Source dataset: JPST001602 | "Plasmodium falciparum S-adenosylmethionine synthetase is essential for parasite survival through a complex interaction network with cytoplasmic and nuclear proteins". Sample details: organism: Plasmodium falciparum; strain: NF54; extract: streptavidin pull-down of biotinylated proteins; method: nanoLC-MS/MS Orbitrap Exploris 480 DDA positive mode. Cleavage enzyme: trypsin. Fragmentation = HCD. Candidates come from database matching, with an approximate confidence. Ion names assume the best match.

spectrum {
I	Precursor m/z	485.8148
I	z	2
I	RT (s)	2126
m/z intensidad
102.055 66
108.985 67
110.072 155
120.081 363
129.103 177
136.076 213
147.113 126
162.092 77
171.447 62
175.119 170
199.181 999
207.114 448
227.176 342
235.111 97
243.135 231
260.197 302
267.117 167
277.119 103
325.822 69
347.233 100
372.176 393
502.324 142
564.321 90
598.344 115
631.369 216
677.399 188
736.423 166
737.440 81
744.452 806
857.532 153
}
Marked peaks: 199.18: a(2); 744.45: y(6); 372.18: internal-IEE; 227.18: b(2); 260.20: y(2); 243.14: internal-IE; 631.37: y(5); 129.10: y(1)-H2O; 857.53: y(7); 502.32: y(4); 147.11: y(1); 598.34: b(5); 102.06: Imm-E
Assignment: LIIEEIIK
Posterior probability: 0.65
Competing matches: ILIEEIIK 0.15; IIIEELLK 0.15
The sequence fits with Ile and with Leu.
Measured neutral mass: 969.615 Da